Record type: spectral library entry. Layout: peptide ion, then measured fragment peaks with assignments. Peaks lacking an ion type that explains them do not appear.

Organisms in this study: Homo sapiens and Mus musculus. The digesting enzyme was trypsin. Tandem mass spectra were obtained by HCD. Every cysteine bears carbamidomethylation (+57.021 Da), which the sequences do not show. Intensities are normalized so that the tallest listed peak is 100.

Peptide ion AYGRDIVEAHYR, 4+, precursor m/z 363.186
110.071 28 immonium H
136.075 100 immonium Y
175.119 16 y_1
207.113 36 a_2
209.103 5 internal AH
238.124 33 y_3++
273.642 22 y_4++
329.158 22 y_5-H2O++
338.183 25 y_2
387.698 4 y_6++
405.878 32 y_10+++
442.241 22 internal GRDI
458.214 4 y_3-NH3
460.234 18 y_11+++
475.241 32 y_3
492.219 16 internal YGRD
546.278 34 y_4
608.311 6 y_10++
657.310 10 y_5-H2O
675.320 43 y_5
774.392 6 y_6
904.449 5 b_8
Certainty: 99%

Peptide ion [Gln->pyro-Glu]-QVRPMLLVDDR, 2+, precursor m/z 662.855
112.087 7 immonium R-NH3
158.092 7 y_1-NH3
175.119 55 y_1
183.113 5 a_2
185.164 7 internal LV-CO
213.160 5 internal LV
273.120 6 y_2-NH3
290.146 100 y_2
367.208 14 b_3
388.148 3 y_3-NH3
447.236 5 b_4-NH3
504.239 4 y_4
578.277 4 b_5-NH3
617.326 8 y_5
653.844 7 precursor-H2O++
654.335 5 precursor-NH3++
708.391 6 b_6
730.402 7 y_6
821.468 11 b_7
861.450 4 y_7
892.543 4 a_8
920.546 7 b_8
958.503 23 y_8
1035.565 88 b_9
1150.591 25 b_10
Certainty: 99%

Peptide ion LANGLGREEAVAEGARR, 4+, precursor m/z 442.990
157.133 33 a_2
172.071 4 internal NG
175.119 13 y_1
185.128 13 b_2
230.142 14 y_4++
330.183 6 y_6++
415.233 3 y_8++
434.229 13 y_12+++
459.282 3 y_4
471.921 5 y_13+++
490.930 22 y_14+++
528.945 100 y_15+++
547.281 13 b_11-NH3++
552.623 89 y_16+++
571.298 5 y_5-NH3
642.328 12 y_6-NH3
659.359 4 y_6
727.374 5 y_14-NH3++
Certainty: 99%